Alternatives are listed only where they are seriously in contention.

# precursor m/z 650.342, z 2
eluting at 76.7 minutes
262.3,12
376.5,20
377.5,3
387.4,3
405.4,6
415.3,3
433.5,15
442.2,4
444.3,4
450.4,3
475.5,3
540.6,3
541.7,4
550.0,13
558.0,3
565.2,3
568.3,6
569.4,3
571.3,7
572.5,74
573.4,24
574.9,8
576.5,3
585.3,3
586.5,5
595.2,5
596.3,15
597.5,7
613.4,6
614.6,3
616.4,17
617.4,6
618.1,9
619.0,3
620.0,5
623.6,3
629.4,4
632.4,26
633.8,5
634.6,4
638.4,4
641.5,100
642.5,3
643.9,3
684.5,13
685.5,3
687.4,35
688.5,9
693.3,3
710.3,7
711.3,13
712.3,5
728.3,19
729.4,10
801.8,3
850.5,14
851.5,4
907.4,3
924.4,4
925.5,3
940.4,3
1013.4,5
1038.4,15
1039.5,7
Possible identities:
* QGTYYDPVK(tmt) (0.99)
Calculated mass: 1298.6710 Da; Intensity explained: 59%; Organism: Mus musculus; Measured neutral mass: 1298.669 Da
Annotated peaks:
| m/z | ion |
|---|---|
| 376.5 | y1 |
| 572.5 | y3 |
| 687.4 | y4 |
| 850.5 | y5 |
| 613.4 | b5 |
| 728.3 | b6 |
| 924.4 | b8 |
| 595.2 | b5-H2O |
| 596.3 | b5-NH3 |
| 710.3 | b6-H2O |
| 711.3 | b6-NH3 |
| 907.4 | b8-NH3 |
| 585.3 | a5 |
| 641.5 | prec-H2O++ |
| 377.5 | y1 isotope |
| 573.4 | y3 isotope |
| 688.5 | y4 isotope |
| 712.3 | b6-NH3 isotope |
| 729.4 | b6 isotope |
| 851.5 | y5 isotope |
| 925.5 | b8 isotope |

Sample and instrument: The sample derives from Mus musculus. Sample conditions: strain: C2C12; material: myoblast cells; treatment: APEX-galectin-1 proximity labeling; extract: streptavidin enrichment of biotinylated proteins. Peptides were generated by digestion with trypsin. Acquisition details: instrument Orbitrap Fusion, fragmentation CID. MS2 resolution: low (0.5 m/z tolerance).